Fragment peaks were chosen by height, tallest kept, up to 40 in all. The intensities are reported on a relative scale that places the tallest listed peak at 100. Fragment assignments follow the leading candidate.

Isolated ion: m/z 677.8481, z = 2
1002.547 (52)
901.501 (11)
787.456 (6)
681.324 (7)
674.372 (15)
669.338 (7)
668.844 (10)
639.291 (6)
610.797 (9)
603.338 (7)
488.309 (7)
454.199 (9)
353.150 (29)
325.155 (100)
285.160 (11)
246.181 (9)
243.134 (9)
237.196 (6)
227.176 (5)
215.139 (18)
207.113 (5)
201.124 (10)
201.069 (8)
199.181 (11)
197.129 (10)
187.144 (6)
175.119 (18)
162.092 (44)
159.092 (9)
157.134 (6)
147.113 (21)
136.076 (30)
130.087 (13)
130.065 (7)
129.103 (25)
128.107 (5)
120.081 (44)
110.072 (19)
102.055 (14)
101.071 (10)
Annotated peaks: y1 (147.113), y2 (246.181), y4 (488.309), y5 (603.338), y6 (674.372), y7 (787.456), y8 (901.501), y9 (1002.547), b2 (353.150), b3 (454.199), b5 (681.324), y1-H2O (129.103), y1-NH3 (130.087), a1 (162.092), a2 (325.155), p-H2O++ (668.844), p-NH3++ (669.338), internal EL-CO (215.139), internal EL (243.134), imm(E) (102.055), imm(Y) (136.076)
Proposed sequence: [Delta:H(2)C(2)]-YYTNLADELVK
Confidence in the match: 80%
Measured neutral mass: 1353.682 Da

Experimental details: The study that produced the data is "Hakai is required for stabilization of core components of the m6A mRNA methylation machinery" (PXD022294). Species: Drosophila melanogaster. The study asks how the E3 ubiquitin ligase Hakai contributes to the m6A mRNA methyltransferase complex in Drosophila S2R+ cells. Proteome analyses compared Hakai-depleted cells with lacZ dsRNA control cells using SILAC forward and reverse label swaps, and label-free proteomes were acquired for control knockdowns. Sample details: strain: S2R+; material: cells; genotype: control knockdown (lacZ dsRNA). Digestion enzyme: trypsin. The measurements used Q Exactive Plus as the mass spectrometer and HCD for fragmentation.